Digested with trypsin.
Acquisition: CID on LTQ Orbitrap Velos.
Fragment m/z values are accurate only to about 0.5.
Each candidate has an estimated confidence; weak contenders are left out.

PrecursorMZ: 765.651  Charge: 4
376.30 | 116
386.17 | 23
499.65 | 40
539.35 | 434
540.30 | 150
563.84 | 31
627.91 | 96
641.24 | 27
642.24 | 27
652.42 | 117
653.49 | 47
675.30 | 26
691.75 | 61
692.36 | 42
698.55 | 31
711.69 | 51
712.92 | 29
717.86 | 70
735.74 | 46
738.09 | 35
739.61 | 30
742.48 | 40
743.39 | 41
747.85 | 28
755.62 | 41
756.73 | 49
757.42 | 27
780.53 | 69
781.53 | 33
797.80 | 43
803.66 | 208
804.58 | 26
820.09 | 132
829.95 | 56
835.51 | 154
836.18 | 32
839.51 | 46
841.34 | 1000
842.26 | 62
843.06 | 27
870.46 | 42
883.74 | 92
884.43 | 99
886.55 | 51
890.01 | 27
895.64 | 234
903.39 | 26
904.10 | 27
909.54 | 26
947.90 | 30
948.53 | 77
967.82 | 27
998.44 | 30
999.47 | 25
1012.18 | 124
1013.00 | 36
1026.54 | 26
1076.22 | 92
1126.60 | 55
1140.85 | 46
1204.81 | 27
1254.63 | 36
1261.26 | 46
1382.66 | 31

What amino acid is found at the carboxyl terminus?
K, that is, lysine.

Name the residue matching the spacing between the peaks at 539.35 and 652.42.
A gap of 113.07 fits leucine or isoleucine (L/I), residue mass 113.08.

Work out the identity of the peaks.
376.30 [y1+], 539.35 [y2+], 540.30 [y2+ isotope], 627.91 [b8++], 652.42 [y3+], 653.49 [y3+ isotope], 742.48 [b4+], 780.53 [y4+], 781.53 [y4+ isotope], 820.09 [b11++], 839.51 [y11++], 870.46 [b5+], 884.43 [b12++], 903.39 [y12++], 909.54 [y5+], 1012.18 [b14++], 1076.22 [b15++], 1126.60 [b7+], 1254.63 [b8+], 1261.26 [b18++], 1382.66 [b9+]

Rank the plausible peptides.
(tmt)-QQQQQQQQQQQQQQQEQLYK(tmt) [99%]

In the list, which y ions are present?
y1, y2, y3, y4, y5, y11 and y12.

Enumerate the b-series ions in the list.
b4, b5, b7, b8, b9, b11, b12, b14, b15 and b18.

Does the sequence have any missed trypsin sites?
None were missed.